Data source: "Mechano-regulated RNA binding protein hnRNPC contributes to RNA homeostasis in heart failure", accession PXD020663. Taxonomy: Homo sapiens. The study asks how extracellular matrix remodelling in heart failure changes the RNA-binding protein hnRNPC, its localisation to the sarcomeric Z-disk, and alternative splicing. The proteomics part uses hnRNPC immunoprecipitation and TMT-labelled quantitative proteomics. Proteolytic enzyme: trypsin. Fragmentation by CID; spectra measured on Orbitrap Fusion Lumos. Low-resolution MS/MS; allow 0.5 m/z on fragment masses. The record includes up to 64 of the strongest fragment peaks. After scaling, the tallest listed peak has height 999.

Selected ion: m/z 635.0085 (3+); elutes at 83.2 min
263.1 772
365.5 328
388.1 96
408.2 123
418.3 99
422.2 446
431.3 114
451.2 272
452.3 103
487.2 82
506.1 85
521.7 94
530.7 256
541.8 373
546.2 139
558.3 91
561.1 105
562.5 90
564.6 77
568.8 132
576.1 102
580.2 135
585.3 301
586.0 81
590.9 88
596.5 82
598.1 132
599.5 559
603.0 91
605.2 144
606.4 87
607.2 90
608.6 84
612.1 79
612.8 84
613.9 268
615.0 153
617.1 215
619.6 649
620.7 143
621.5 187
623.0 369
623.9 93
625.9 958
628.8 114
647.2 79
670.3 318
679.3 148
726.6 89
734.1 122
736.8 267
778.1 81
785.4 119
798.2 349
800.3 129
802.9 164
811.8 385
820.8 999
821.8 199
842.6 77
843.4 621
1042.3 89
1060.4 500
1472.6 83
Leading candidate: [TMTpro]-ITNPLPAASSTDPAPF
Certainty: high
Molecular formula: C80[13C]7H136N18[15N]2O27 | Calculated monoisotopic mass: 1902.0059 Da | Error: -1.2 ppm | Bond coverage: 9 of 15 | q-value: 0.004 | Source protein: Isoform 10 of Sorbin and SH3 domain-containing protein 2 (SORBS2, O94875-10) | Species: Homo sapiens | Order taken from the database: T2-L5, P6-A8, P15-F16
Ion assignments: 263.1 (y2), 431.3 (y4), 546.2 (y5), 647.2 (y6), 734.1 (y7), 1060.4 (y11), 418.3 (b1), 843.4 (b5), 422.2 (b5^2), 541.8 (b8^2), 585.3 (b9^2), 628.8 (b10^2), 679.3 (b11^2), 1472.6 (b12), 736.8 (b12^2), 785.4 (b13^2), 820.8 (b14^2), 670.3 (b11-H2O^2), 811.8 (b14-H2O^2), 605.2 (a3)